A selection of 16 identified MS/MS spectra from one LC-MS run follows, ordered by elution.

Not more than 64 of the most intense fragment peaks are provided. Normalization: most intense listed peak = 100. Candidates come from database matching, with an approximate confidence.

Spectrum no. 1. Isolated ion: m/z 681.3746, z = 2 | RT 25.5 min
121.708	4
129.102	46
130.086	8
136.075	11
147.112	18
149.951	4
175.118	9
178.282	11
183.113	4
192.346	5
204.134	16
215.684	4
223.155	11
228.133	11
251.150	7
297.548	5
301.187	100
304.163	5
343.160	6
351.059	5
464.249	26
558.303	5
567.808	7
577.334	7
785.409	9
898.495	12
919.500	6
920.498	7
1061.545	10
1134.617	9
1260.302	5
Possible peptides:
* LNSKDQVIYPGK [confident, 99%]
PTMs: none; Precursor error: -0.3 ppm
Fragment assignments: 301.187 -> y3, 129.102 -> y1-H2O, 464.249 -> y4, 147.112 -> y1, 204.134 -> y2, 898.495 -> b8, 228.133 -> b2, 136.075 -> Y immonium, 1134.617 -> y10, 785.409 -> b7, 130.086 -> y1-NH3, 577.334 -> y5, 567.808 -> y10++, 343.160 -> internal DQV

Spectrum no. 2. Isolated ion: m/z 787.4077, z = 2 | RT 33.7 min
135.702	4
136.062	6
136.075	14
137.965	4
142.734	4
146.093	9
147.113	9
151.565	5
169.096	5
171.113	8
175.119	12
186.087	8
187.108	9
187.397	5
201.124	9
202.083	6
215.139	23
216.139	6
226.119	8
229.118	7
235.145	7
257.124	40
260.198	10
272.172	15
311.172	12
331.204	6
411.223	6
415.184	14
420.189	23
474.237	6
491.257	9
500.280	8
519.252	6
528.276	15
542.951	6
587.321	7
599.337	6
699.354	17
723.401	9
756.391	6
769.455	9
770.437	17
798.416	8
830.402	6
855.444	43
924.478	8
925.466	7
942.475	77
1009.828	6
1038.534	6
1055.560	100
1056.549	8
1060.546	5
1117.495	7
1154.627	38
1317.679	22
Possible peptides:
* AGQYVLSGVQNGQPR [confident, 99%]
PTMs: none; Precursor error: -0.0 ppm
Fragment assignments: 1055.560 -> y10, 942.475 -> y9, 855.444 -> y8, 257.124 -> b3, 1154.627 -> y11, 420.189 -> b4, 1317.679 -> y12, 699.354 -> y6, 272.172 -> y2, 136.075 -> Y immonium, 175.119 -> y1, 491.257 -> a5, 201.124 -> internal LS, 226.119 -> internal QP, 186.087 -> internal GQ, 798.416 -> y7, 519.252 -> b5, 1038.534 -> y10-NH3

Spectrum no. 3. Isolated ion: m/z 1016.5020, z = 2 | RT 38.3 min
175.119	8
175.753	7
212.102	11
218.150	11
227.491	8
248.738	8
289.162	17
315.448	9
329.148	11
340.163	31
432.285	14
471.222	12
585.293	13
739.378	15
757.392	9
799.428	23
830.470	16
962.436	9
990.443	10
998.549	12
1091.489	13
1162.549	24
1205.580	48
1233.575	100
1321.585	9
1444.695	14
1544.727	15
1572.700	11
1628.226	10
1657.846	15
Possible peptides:
* RGDLMGC(+57.02)SITAAPNQIEAK [probable, 90%]
PTMs: carbamidomethylation on C7; Precursor error: +0.8 ppm
Fragment assignments: 1233.575 -> b12, 1205.580 -> a12, 340.163 -> internal PNQ, 1162.549 -> b11, 799.428 -> y7, 1544.727 -> a15, 1444.695 -> b14, 1091.489 -> b10, 218.150 -> y2, 1572.700 -> b15, 212.102 -> internal PN, 990.443 -> b9

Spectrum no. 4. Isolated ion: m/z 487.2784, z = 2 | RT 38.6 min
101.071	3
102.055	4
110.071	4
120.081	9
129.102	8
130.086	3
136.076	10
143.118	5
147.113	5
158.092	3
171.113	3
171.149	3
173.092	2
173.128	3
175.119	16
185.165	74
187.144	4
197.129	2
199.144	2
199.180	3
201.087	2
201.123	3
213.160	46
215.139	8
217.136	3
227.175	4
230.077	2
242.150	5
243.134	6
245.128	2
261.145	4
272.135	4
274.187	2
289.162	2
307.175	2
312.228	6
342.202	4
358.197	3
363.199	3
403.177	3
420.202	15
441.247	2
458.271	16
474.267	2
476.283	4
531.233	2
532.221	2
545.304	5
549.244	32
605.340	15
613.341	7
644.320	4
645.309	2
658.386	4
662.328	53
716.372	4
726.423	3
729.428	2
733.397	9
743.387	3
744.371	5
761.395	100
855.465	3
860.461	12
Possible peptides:
* LVVLEMNR [confident, 99%]
PTMs: none; Precursor error: -0.4 ppm
Fragment assignments: 761.395 -> y6, 185.165 -> a2, 662.328 -> y5, 213.160 -> b2, 549.244 -> y4, 175.119 -> y1, 420.202 -> y3, 860.461 -> y7, 215.139 -> internal LE-CO, 312.228 -> b3, 243.134 -> internal LE, 744.371 -> y6-NH3, 644.320 -> y5-H2O, 272.135 -> y2-NH3, 342.202 -> internal VLE, 102.055 -> E immonium, 743.387 -> y6-H2O, 171.149 -> internal VV-CO, 403.177 -> y3-NH3, 158.092 -> y1-NH3, 531.233 -> y4-H2O, 289.162 -> y2, 199.144 -> internal VV, 532.221 -> y4-NH3
Another precursor seems to contribute: AGLQFPVSR (2+, m/z 487.77): 242.150 -> b3, 458.271 -> y4, 605.340 -> y5, 733.397 -> y6

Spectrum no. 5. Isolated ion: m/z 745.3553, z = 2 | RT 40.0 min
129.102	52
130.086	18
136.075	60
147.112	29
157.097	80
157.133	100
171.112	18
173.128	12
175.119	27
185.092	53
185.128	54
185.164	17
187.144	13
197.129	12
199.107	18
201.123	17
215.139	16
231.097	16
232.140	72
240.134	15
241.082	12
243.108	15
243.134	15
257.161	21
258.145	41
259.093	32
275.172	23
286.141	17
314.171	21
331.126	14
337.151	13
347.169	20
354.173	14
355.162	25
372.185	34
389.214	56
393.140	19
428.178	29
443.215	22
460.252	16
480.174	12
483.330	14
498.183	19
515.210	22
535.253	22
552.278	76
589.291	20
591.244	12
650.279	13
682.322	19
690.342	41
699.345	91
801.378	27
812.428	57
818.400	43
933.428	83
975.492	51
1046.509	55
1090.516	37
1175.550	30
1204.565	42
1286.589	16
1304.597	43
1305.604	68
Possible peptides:
* SPSNEYLFYNQK [confident, 99%]
PTMs: none; Precursor error: +5.1 ppm
Fragment assignments: 699.345 -> y5, 157.097 -> a2, 552.278 -> y4, 1305.604 -> y10, 136.075 -> Y immonium, 812.428 -> y6, 389.214 -> y3, 185.092 -> b2, 129.102 -> y1-H2O, 975.492 -> y7, 258.145 -> y2-NH3, 372.185 -> y3-NH3, 147.112 -> y1, 428.178 -> internal PSNE, 275.172 -> y2, 515.210 -> b5, 535.253 -> y4-NH3, 257.161 -> y2-H2O, 682.322 -> y5-NH3, 498.183 -> b5-NH3, 130.086 -> y1-NH3, 331.126 -> internal SNE, 591.244 -> internal PSNEY

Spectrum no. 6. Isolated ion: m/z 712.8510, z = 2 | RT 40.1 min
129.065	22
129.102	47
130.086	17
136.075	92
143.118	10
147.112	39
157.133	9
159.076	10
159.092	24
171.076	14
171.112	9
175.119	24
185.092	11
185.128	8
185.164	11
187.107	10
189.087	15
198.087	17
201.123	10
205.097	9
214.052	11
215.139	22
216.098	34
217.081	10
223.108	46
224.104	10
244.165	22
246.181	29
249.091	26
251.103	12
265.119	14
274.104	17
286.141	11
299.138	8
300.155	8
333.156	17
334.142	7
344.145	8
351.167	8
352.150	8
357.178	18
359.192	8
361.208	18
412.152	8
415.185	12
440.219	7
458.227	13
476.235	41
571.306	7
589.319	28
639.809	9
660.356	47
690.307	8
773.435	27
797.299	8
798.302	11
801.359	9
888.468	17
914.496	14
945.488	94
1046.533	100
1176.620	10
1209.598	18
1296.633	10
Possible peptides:
* GASYTGDIAIDDVK [confident, 99%]
PTMs: none; Precursor error: +3.1 ppm
Fragment assignments: 1046.533 -> y10, 945.488 -> y9, 136.075 -> Y immonium, 660.356 -> y6, 129.102 -> y1-H2O, 223.108 -> internal SY-CO, 476.235 -> y4, 147.112 -> y1, 216.098 -> b3, 246.181 -> y2, 589.319 -> y5, 773.435 -> y7, 129.065 -> b2, 357.178 -> internal GDIA, 1209.598 -> y11, 361.208 -> y3, 274.104 -> internal TGD, 888.468 -> y8, 130.086 -> y1-NH3, 198.087 -> b3-H2O, 265.119 -> internal YT, 458.227 -> y4-H2O, 415.185 -> internal AIDD, 251.103 -> internal SY, 286.141 -> internal GDI, 159.076 -> internal AS, 1296.633 -> y12, 157.133 -> internal IA-CO, 639.809 -> y12-H2O++, 185.128 -> internal IA, 352.150 -> internal SYT, 344.145 -> internal IDD, 300.155 -> internal DIA, 334.142 -> internal SYT-H2O, 571.306 -> y5-H2O

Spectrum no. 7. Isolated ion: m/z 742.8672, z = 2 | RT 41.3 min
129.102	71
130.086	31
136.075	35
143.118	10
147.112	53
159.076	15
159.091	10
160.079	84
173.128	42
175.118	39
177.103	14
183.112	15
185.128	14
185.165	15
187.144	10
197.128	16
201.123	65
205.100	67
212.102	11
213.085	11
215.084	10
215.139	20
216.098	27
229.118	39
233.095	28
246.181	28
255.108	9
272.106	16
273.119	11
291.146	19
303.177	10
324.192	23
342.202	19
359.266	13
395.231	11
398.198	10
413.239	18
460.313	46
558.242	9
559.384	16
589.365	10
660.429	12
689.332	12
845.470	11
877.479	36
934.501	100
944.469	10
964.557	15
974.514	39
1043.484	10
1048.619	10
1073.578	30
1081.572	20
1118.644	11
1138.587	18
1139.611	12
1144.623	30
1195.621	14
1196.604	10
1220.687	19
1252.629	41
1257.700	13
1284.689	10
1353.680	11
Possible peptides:
* MTGGGFGGC(+57.02)TVTLVK [confident, 99%]
PTMs: carbamidomethylation on C9; Precursor error: +2.4 ppm
Fragment assignments: 934.501 -> y9, 129.102 -> y1-H2O, 205.100 -> a2, 147.112 -> y1, 460.313 -> y4, 1252.629 -> y13, 877.479 -> y8, 130.086 -> y1-NH3, 233.095 -> b2, 246.181 -> y2, 216.098 -> internal TGG, 1081.572 -> y10, 1138.587 -> y11, 559.384 -> y5, 272.106 -> b3-H2O, 1195.621 -> y12, 359.266 -> y3, 660.429 -> y6, 1353.680 -> y14, 273.119 -> internal TGGG, 215.084 -> b2-H2O

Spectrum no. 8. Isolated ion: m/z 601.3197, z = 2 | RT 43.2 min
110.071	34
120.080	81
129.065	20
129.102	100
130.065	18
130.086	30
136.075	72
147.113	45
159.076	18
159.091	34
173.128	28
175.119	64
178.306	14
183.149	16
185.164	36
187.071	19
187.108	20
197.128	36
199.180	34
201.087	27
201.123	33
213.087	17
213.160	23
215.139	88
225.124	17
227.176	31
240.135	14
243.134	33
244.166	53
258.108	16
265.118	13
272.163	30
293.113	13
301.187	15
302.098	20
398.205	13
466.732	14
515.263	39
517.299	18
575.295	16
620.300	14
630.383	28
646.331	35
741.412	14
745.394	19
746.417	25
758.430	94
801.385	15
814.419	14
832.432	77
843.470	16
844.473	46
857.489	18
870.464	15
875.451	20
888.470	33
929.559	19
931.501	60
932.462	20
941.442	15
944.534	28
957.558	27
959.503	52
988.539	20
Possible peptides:
* ELAEELEQIK [confident, 98%]
PTMs: none; Precursor error: +0.9 ppm
Fragment assignments: 129.102 -> y1-H2O, 215.139 -> a2, 959.503 -> y8, 147.113 -> y1, 888.470 -> y7, 243.134 -> b2, 130.086 -> y1-NH3, 630.383 -> y5, 517.299 -> y4, 225.124 -> b2-H2O, 870.464 -> y7-H2O, 741.412 -> y6-H2O

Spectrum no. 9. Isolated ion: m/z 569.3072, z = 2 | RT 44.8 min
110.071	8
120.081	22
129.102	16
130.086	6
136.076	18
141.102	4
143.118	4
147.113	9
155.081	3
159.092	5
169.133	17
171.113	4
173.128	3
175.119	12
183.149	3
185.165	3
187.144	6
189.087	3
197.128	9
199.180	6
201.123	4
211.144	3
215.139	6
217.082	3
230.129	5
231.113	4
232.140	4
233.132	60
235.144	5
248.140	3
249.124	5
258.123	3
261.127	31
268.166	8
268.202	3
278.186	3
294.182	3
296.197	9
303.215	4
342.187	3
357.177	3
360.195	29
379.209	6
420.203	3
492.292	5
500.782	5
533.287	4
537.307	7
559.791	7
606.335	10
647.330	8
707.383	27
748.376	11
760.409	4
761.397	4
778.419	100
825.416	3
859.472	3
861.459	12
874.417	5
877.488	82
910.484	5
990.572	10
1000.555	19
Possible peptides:
* M(+15.99)LVATNLFGR [confident, 99%]
PTMs: oxidation on M1; Precursor error: -1.2 ppm
Fragment assignments: 778.419 -> y7, 877.488 -> y8, 233.132 -> a2, 261.127 -> b2, 360.195 -> b3, 707.383 -> y6, 120.081 -> F immonium, 175.119 -> y1, 990.572 -> y9, 606.335 -> y5, 197.128 -> b2-CH4SO, 296.197 -> b3-CH4SO, 537.307 -> parent-CH4SO++, 379.209 -> y3, 492.292 -> y4, 232.140 -> y2, 760.409 -> y7-H2O, 761.397 -> y7-NH3, 143.118 -> internal VA-CO, 171.113 -> internal VA, 859.472 -> y8-H2O, 342.187 -> b3-H2O

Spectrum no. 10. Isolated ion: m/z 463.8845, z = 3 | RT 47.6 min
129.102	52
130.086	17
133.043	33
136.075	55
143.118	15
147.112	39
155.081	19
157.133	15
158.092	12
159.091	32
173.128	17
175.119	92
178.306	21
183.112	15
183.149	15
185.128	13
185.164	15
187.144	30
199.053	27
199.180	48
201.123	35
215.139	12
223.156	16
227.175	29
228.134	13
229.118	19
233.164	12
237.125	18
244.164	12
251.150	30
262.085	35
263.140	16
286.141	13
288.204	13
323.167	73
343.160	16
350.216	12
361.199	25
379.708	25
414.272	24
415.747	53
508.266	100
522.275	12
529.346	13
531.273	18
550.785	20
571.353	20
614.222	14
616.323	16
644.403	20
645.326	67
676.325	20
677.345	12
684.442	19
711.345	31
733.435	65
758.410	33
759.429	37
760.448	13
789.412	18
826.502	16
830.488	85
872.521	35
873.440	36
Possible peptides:
* C(+57.02)EGGLDLHFWR [confident, 99%]
PTMs: carbamidomethylation on C1; Precursor error: +1.5 ppm
Fragment assignments: 508.266 -> y3, 175.119 -> y1, 323.167 -> y4++, 645.326 -> y4, 873.440 -> y6, 262.085 -> a2, 758.410 -> y5, 133.043 -> a1, 159.091 -> W immonium, 379.708 -> y5++, 361.199 -> y2, 550.785 -> y9++, 343.160 -> internal GGLD, 614.222 -> b6-H2O, 228.134 -> internal GGL, 286.141 -> internal GLD, 522.275 -> y8++, 158.092 -> y1-NH3

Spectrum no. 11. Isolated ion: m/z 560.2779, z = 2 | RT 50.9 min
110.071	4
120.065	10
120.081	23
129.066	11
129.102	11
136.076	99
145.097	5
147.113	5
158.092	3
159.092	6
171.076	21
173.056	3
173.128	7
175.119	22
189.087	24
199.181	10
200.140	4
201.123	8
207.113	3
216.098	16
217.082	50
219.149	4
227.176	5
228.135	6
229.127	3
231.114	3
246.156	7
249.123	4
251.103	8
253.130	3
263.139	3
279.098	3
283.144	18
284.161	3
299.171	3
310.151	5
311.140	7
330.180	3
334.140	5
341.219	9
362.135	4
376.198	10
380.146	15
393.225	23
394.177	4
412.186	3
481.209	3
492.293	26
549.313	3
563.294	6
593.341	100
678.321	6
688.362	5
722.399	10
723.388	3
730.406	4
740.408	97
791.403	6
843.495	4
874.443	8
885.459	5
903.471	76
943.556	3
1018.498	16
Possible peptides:
* TDYFTVFAR [confident, 99%]
PTMs: none; Precursor error: +1.4 ppm
Fragment assignments: 593.341 -> y5, 136.076 -> Y immonium, 740.408 -> y6, 903.471 -> y7, 217.082 -> b2, 492.293 -> y4, 189.087 -> a2, 120.081 -> F immonium, 393.225 -> y3, 175.119 -> y1, 283.144 -> internal YF-CO, 1018.498 -> y8, 380.146 -> b3, 376.198 -> y3-NH3, 722.399 -> y6-H2O, 251.103 -> internal DY-CO, 201.123 -> internal TV, 311.140 -> internal YF, 246.156 -> y2, 173.128 -> internal TV-CO, 885.459 -> y7-H2O, 249.123 -> internal FT, 394.177 -> internal YFT-H2O, 362.135 -> b3-H2O, 158.092 -> y1-NH3, 229.127 -> y2-NH3, 412.186 -> internal YFT, 231.114 -> internal FT-H2O, 723.388 -> y6-NH3, 279.098 -> internal DY

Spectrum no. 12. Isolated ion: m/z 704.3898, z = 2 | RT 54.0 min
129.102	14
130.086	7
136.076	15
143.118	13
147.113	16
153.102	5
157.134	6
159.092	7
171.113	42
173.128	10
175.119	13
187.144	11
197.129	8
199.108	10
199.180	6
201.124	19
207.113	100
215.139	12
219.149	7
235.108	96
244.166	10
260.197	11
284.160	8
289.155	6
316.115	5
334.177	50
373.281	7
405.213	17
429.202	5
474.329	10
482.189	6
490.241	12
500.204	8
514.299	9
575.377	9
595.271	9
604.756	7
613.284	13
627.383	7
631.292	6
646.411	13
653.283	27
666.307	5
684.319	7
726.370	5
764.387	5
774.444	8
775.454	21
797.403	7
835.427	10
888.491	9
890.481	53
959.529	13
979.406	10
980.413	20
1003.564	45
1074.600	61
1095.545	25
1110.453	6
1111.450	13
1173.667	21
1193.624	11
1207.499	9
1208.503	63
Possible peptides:
* LTSFANFLAQAPK [probable, 90%]
PTMs: none; Precursor error: +6.6 ppm
Fragment assignments: 147.113 -> y1, 129.102 -> y1-H2O, 959.529 -> y9, 215.139 -> b2, 187.144 -> a2, 1193.624 -> y11, 244.166 -> y2, 888.491 -> y8, 514.299 -> y5, 197.129 -> b2-H2O, 284.160 -> b3-H2O, 774.444 -> y7, 627.383 -> y6, 130.086 -> y1-NH3

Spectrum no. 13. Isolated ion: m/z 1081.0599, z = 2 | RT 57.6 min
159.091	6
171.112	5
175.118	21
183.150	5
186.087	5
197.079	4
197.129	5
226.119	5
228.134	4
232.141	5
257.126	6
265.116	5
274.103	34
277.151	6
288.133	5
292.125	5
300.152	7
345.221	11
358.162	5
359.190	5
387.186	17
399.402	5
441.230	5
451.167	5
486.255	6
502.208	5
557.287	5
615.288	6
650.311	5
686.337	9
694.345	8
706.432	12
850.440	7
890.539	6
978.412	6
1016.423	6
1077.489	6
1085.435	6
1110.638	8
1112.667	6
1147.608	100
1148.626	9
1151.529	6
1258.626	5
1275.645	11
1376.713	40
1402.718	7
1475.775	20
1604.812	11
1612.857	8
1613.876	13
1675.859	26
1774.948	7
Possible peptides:
* SDALVAEVTQPSLGVGYEIGR [confident, 99%]
PTMs: none; Precursor error: -0.5 ppm
Fragment assignments: 1147.608 -> y11, 1376.713 -> y13, 274.103 -> b3, 1675.859 -> y16, 175.118 -> y1, 1475.775 -> y14, 387.186 -> b4, 1604.812 -> y15, 345.221 -> y3, 1275.645 -> y12, 686.337 -> b7, 694.345 -> y6, 300.152 -> internal DAL, 1774.948 -> y17, 850.440 -> y8, 486.255 -> b5, 557.287 -> b6, 1258.626 -> y12-NH3, 359.190 -> a4, 226.119 -> internal QP, 232.141 -> y2, 171.112 -> internal VA

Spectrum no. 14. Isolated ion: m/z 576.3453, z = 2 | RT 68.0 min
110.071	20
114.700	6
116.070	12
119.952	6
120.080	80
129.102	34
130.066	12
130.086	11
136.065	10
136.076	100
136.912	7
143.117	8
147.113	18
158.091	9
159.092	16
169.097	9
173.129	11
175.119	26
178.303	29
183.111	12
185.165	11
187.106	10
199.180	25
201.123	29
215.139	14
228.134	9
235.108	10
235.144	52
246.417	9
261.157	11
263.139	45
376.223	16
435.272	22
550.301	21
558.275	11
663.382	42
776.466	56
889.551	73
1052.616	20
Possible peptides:
* VYLILDFLR [confident, 99%]
PTMs: none; Precursor error: +0.9 ppm
Fragment assignments: 136.076 -> Y immonium, 120.080 -> F immonium, 889.551 -> y7, 776.466 -> y6, 235.144 -> a2, 263.139 -> b2, 663.382 -> y5, 175.119 -> y1, 435.272 -> y3, 550.301 -> y4, 1052.616 -> y8, 376.223 -> b3, 261.157 -> internal FL, 158.091 -> y1-NH3

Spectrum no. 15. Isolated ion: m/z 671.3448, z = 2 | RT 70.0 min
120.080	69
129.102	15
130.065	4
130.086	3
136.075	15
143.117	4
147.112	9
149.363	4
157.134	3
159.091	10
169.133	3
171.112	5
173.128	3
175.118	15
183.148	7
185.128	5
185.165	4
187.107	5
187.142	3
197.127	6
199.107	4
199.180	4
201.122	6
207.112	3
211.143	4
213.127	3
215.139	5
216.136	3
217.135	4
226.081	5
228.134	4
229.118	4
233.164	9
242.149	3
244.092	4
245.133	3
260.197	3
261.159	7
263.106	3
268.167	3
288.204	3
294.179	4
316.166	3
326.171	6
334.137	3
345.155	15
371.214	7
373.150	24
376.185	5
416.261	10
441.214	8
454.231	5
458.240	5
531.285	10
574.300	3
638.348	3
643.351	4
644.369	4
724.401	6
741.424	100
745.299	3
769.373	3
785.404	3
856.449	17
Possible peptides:
* (-17.03)-QNFLDPLDQLR [confident, 99%]
PTMs: cyclisation to pyroglutamate on the N-terminus; Precursor error: +1.9 ppm
Fragment assignments: 741.424 -> y6, 120.080 -> F immonium, 373.150 -> b3, 856.449 -> y7, 345.155 -> a3, 175.118 -> y1, 531.285 -> y4, 416.261 -> y3, 233.164 -> internal FL-CO, 261.159 -> internal FL, 371.214 -> y6++, 183.148 -> internal PL-CO, 201.122 -> internal LD-CO, 724.401 -> y6-NH3, 326.171 -> internal LDP, 226.081 -> b2, 376.185 -> internal FLD, 454.231 -> internal PLDQ, 644.369 -> y5, 229.118 -> internal LD, 211.143 -> internal PL, 244.092 -> internal DQ, 242.149 -> internal QL, 288.204 -> y2

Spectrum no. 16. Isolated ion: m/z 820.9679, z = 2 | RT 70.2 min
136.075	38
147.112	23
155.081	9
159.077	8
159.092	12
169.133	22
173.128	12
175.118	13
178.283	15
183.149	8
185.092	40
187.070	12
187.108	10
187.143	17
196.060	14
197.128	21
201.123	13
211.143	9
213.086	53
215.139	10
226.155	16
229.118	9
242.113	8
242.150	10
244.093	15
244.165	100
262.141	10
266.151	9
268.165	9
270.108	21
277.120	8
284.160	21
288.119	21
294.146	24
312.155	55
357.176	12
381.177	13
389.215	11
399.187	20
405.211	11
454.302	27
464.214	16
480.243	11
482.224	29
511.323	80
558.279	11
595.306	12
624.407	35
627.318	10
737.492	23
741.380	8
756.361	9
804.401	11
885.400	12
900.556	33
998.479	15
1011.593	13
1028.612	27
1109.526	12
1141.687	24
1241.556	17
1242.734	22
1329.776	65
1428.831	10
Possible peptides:
* DPVSTLQYLLGPLPK [confident, 99%]
PTMs: none; Precursor error: +1.7 ppm
Fragment assignments: 244.165 -> y2, 511.323 -> y5, 1329.776 -> y12, 312.155 -> b3, 213.086 -> b2, 185.092 -> a2, 136.075 -> Y immonium, 624.407 -> y6, 900.556 -> y8, 482.224 -> b5-H2O, 454.302 -> y4, 1028.612 -> y9, 1141.687 -> y10, 294.146 -> b3-H2O, 737.492 -> y7, 147.112 -> y1, 1242.734 -> y11, 169.133 -> internal PV-CO, 284.160 -> a3, 197.128 -> internal PV, 399.187 -> b4, 187.143 -> internal TL-CO, 226.155 -> y2-H2O, 1011.593 -> y9-NH3, 381.177 -> b4-H2O, 595.306 -> b6-H2O, 405.211 -> internal LQY, 242.150 -> internal LQ, 187.108 -> internal VS, 215.139 -> internal TL, 268.165 -> internal LGP, 211.143 -> internal PL, 155.081 -> internal GP, 741.380 -> b7, 183.149 -> internal PL-CO

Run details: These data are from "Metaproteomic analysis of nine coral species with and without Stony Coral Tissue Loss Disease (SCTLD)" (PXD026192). Coral skeleton with tissue was lysed in 5% SDS by brushing and tip sonication, then reduced (DTT), alkylated (CAA) and trypsin-digested on micro S-traps; label-free bottom-up LC-MS/MS on an Orbitrap Fusion Lumos. Conditions of this sample: organism: Dichocoenia stokesii; material: coral nubbin (tissue with skeleton). For digestion, trypsin was used. Instrument = Orbitrap Fusion Lumos.